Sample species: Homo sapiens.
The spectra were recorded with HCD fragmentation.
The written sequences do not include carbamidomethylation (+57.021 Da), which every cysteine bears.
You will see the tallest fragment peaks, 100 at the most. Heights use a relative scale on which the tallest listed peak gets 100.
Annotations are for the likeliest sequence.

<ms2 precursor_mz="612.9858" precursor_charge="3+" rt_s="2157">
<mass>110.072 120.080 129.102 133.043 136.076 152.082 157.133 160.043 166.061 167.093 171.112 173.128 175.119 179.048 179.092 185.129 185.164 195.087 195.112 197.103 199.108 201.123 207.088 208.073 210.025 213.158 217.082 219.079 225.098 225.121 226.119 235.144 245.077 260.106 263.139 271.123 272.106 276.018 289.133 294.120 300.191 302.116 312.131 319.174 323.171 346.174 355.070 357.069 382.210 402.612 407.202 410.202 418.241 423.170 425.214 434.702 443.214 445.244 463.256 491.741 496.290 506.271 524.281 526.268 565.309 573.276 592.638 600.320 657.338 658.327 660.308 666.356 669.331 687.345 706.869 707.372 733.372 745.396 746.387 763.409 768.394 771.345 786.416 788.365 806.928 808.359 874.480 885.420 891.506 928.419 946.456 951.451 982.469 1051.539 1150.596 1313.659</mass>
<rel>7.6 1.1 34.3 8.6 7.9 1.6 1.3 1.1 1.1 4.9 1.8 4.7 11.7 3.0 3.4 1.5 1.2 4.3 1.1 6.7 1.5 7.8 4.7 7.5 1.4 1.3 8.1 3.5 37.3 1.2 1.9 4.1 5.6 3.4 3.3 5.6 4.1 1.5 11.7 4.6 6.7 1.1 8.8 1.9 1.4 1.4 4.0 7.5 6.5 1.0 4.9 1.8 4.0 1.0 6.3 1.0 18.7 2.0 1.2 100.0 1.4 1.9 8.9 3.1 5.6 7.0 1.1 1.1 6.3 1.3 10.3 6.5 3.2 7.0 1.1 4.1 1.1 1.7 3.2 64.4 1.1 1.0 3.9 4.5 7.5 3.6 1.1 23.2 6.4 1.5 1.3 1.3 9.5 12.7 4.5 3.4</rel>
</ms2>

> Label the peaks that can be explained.
H immonium at 110.072; F immonium at 120.080; C(cam) immonium at 133.043; Y immonium at 136.076; int. PT-CO at 171.112; int. SL-CO at 173.128; y1 at 175.119; int. LV-CO at 185.164; a2 at 197.103; int. PT at 199.108; int. SL at 201.123; b2-H2O at 207.088; int. LV at 213.158; b2 at 225.098; int. VY-CO at 235.144; int. VC at 260.106; int. VY at 263.139; int. CK at 289.133; b3-H2O at 294.120; int. SLV at 300.191; b3 at 312.131; y3 at 319.174; int. PTF at 346.174; y7++ at 382.210; b4-H2O at 407.202; y4 at 418.241; int. YVC at 423.170; b4 at 425.214; int. PTFV at 445.244; int. SLVY at 463.256; a5 at 496.290; b5-H2O at 506.271; b5 at 524.281; y9++ at 526.268; y5 at 565.309; y11++ at 657.338; y6 at 666.356; b6-H2O at 669.331; b6 at 687.345; y12++ at 706.869; y7-H2O at 745.396; y7-NH3 at 746.387; y7 at 763.409; b7 at 786.416; y14++ at 806.928; y8-NH3 at 874.480; y8 at 891.506; b8 at 946.456; y9 at 1051.539; y10 at 1150.596; y11 at 1313.659

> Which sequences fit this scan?
SHSLVYVCKPTFVGSR
Confidence: 0.99
Competing matches: none close

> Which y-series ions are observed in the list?
y1, y3, y4, y5, y6, y7, y8, y9, y10, y11, y12 and y14.

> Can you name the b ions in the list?
b2, b3, b4, b5, b6, b7 and b8.

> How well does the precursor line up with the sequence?
The mass error is +0.2 ppm, as the calculated m/z is 612.9857.

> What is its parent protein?
Dickkopf-related protein 3 (DKK3, Q9UBP4), residues 277 to 292.